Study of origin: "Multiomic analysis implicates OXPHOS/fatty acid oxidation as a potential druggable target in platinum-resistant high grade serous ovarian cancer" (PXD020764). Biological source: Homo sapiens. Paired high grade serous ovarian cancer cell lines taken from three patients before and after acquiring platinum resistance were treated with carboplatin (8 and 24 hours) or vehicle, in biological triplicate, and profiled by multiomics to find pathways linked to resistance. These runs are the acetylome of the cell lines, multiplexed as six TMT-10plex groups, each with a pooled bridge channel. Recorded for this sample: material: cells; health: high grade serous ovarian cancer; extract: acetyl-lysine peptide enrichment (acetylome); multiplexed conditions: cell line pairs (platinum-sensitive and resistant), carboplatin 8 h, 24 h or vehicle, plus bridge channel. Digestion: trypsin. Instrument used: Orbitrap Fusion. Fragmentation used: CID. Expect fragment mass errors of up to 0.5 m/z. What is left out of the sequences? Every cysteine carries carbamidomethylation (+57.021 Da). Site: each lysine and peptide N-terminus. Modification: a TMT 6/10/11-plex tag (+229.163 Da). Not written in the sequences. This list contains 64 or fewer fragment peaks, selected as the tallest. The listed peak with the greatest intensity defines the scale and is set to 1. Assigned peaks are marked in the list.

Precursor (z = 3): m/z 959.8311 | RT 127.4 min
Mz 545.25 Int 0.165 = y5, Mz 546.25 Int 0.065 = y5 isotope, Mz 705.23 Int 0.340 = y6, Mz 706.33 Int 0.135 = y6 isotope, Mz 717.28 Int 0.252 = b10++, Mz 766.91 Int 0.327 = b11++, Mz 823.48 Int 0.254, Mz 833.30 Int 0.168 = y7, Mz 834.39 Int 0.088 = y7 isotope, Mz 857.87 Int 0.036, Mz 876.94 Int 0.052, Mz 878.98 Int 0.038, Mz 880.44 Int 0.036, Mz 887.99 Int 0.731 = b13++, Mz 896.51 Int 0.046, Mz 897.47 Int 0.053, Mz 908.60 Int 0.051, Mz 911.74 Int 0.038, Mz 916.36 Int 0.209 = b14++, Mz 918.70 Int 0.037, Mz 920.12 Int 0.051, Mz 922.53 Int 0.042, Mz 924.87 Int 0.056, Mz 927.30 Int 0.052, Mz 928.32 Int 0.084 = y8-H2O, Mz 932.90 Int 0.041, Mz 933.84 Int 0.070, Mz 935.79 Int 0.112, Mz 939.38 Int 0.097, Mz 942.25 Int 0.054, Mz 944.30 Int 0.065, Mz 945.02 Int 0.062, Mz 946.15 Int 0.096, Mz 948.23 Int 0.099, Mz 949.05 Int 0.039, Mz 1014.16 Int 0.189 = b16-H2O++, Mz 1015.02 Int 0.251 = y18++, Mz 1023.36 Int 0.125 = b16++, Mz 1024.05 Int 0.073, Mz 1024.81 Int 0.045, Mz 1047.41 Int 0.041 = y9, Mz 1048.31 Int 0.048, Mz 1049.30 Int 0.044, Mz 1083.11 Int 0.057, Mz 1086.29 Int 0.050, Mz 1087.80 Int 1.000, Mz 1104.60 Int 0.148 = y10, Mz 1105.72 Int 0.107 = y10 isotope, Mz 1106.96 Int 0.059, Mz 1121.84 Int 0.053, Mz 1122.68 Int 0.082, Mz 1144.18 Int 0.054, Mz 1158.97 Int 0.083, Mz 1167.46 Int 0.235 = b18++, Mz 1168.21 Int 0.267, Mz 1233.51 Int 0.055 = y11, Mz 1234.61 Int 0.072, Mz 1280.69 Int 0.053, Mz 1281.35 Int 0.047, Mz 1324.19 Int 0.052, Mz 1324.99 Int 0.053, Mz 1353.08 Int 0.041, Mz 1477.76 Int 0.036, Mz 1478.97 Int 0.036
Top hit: TMHHLLLEVEVIEGTLQCPESGR (confidence 90%)
Calculated monoisotopic mass: 2876.4727 Da | Precursor mass error: -0.4 ppm | Explained intensity: 49% | Bond coverage: 9 of 22 | Species: Homo sapiens | Order not fixed by the main ion series: T1-L5, L6-E10, T15-L16, P19-R23